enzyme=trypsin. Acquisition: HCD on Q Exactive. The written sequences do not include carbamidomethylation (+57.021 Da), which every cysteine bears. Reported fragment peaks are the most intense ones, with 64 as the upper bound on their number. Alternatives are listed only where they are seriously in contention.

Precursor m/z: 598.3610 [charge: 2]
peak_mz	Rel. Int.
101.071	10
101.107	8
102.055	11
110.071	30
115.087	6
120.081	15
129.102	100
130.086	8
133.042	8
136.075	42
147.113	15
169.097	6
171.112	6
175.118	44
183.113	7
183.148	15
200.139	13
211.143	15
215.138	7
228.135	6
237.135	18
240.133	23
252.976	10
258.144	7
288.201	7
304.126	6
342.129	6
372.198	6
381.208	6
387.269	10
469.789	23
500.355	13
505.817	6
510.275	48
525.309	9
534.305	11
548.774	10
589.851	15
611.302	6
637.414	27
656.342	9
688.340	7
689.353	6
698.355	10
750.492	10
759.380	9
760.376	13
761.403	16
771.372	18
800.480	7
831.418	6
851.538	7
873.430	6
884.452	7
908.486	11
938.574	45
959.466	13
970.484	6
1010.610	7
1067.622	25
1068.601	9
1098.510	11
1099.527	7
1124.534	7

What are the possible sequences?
{"KESTLHLVLR": 0.99}

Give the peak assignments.
101.107 is a1 | 102.055 is immonium E | 110.071 is immonium H | 175.118 is y1 | 240.133 is b2-H2O | 258.144 is b2 | 288.201 is y2 | 387.269 is y3 | 469.789 is y8(2+) | 500.355 is y4 | 525.309 is y9-H2O(2+) | 534.305 is y9(2+) | 589.851 is parent-NH3(2+) | 637.414 is y5 | 750.492 is y6 | 851.538 is y7 | 938.574 is y8 | 1067.622 is y9

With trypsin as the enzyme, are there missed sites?
1 in total, after K1.

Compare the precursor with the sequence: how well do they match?
The expected m/z is 598.3615, making the error -0.8 ppm.